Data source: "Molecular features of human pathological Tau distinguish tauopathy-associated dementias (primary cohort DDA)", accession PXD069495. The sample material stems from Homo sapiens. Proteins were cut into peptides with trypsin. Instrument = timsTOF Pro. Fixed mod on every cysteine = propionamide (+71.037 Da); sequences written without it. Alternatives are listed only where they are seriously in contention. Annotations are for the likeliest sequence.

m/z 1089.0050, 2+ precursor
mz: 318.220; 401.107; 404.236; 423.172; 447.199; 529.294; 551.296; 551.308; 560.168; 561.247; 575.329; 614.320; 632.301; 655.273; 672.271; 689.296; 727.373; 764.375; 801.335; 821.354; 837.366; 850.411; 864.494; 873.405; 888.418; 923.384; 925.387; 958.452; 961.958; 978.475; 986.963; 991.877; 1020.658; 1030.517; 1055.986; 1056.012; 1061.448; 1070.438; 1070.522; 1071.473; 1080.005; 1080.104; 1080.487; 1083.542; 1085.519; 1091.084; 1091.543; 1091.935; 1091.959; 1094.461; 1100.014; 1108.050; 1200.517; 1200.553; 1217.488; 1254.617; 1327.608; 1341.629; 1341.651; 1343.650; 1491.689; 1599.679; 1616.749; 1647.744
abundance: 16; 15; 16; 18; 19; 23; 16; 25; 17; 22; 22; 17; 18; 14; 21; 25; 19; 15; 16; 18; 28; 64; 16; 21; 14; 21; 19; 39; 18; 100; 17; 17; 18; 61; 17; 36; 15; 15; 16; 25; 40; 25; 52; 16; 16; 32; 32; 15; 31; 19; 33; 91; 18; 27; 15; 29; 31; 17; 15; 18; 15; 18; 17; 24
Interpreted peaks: 447.199 -> b5; 561.247 -> b6; 672.271 -> b7-NH3; 689.296 -> b7; 850.411 -> y8; 958.452 -> y17^2; 978.475 -> y9; 986.963 -> y18^2; 1080.005 -> p-H2O^2; 1080.487 -> p-NH3^2; 1091.543 -> y10; 1254.617 -> y11; 1327.608 -> b12; 1341.651 -> y12
Peptide: FGGQGNQFSYIQSGCQSGIK (confidence 99%)
Modifications: only the fixed ones; Formula: C94H141N27O31S; Error: -2.4 ppm; Share of listed intensity explained: 32%; Backbone bonds with an ion: 10 of 19; Order not shown by the fragments: F1-G2, Q4-G5, S13-K20